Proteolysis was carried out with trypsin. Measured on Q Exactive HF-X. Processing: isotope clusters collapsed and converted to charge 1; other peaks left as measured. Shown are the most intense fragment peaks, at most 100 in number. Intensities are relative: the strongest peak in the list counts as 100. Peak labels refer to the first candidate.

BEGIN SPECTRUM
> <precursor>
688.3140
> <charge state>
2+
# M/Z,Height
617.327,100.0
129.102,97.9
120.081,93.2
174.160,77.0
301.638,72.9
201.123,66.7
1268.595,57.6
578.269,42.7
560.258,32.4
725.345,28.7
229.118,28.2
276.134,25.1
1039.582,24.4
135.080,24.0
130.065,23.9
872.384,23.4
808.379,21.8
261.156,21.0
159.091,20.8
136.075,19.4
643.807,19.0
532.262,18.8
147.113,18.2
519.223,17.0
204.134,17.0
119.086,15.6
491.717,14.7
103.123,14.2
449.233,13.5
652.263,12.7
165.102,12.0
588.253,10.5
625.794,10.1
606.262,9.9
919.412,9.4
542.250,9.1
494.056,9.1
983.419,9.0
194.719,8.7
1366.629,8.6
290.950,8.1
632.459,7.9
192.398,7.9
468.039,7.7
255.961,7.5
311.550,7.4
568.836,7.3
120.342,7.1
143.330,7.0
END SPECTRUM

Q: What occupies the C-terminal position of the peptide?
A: The residue is lysine (K).

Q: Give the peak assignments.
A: 129.102 [y1-H2O], 120.081 [imm(F)], 201.123 [a2], 725.345 [y7], 229.118 [b2], 872.384 [y8], 808.379 [y8-CH4SO], 261.156 [y3], 147.113 [y1], 204.134 [y2], 491.717 [y9-H2O(2+)], 449.233 [y5], 983.419 [y9-NH3]

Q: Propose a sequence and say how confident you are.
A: DIFQM[+15.9949]FESTGGK [99%]

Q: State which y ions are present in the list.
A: y1, y2, y3, y5, y7 and y8.